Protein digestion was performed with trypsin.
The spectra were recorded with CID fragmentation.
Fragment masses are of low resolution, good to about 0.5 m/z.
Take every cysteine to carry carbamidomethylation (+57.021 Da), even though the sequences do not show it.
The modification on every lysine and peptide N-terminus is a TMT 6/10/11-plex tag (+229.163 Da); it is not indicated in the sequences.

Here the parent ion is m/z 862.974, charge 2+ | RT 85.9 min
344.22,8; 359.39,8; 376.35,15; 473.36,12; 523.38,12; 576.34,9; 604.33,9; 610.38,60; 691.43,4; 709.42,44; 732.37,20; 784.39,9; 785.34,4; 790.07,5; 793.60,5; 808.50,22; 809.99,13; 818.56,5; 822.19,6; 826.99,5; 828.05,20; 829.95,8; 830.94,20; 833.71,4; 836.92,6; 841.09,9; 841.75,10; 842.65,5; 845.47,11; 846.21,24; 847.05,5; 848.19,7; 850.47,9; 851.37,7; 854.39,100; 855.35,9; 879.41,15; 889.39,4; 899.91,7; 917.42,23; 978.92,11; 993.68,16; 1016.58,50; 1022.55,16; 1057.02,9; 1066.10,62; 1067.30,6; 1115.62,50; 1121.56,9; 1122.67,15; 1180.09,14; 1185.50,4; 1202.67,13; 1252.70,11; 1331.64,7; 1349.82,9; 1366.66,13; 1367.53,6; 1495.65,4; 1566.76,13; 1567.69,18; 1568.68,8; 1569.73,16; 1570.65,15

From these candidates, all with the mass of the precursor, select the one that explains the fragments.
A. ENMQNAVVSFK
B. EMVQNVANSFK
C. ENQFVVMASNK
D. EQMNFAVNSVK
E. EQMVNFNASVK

A. Counting the matched b and y ions gives 20 for A, 9 for B, 7 for C, 8 for D and 6 for E.

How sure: 99%
Ions assigned:
  376.35 y1+
  523.38 y2+
  610.38 y3+
  709.42 y4+
  808.50 y5+
  879.41 y6+
  993.68 y7+
  1121.56 y8+
  1252.70 y9+
  1366.66 y10+
  473.36 b2+
  604.33 b3+
  732.37 b4+
  846.21 b5+
  917.42 b6+
  1016.58 b7+
  1115.62 b8+
  1202.67 b9+
  691.43 y4-H2O+
  1185.50 b9-NH3+
  1331.64 b10-H2O+
  576.34 a3+
  889.39 a6+
  359.39 b1+ or y1-NH3+
  1349.82 b10+ or y10-NH3+
  854.39 precursor-H2O++
  847.05 b5+ isotope
  1367.53 y10+ isotope